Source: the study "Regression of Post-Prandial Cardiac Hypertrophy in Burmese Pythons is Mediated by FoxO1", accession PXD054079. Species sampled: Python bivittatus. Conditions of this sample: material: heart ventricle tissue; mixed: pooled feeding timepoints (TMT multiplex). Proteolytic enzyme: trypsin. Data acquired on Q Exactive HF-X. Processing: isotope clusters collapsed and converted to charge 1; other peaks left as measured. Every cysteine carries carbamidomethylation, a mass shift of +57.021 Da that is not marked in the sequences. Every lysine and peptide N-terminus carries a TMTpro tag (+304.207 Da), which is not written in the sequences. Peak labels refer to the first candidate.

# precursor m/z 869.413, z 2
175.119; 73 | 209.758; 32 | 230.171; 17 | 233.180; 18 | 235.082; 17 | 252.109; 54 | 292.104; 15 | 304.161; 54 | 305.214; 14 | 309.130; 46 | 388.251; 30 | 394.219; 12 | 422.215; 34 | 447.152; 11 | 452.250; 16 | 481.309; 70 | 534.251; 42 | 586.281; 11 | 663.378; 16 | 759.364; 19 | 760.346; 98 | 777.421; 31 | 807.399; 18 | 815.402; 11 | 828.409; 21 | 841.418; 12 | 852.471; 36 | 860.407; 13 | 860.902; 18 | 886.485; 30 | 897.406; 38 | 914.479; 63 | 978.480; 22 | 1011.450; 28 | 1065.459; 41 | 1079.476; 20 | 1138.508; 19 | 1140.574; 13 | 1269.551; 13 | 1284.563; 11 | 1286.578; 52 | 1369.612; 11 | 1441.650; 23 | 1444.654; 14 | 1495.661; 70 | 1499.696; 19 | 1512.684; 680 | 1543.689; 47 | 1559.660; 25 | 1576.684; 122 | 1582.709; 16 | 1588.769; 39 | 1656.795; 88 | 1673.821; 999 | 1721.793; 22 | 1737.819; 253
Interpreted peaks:
mz,ion
1737.819,precursor
760.346,y6
175.119,y1
914.479,b5-CH4SO
304.161,y2
1286.578,y10
534.251,y4
897.406,y7
777.421,b4-CH4SO
1011.450,y8
978.480,b5
860.902,precursor-NH3^2
663.378,b3-CH4SO
452.250,b1
305.214,whole tag
1140.574,b7-CH4SO
860.407,precursor-H2O^2
1269.551,y10-NH3
841.418,b4
Potential peptides:
  M(ox)FQNHPETQ(deam)ER, very likely
Chemical formula: C67[13C]7H113N19[15N]2O25S | Calculated mass: 1736.8113 Da | Share of listed intensity explained: 24% | Taxon: Python bivittatus | Stretches of unproven order: F2-Q3, P6-E7, T8-Q9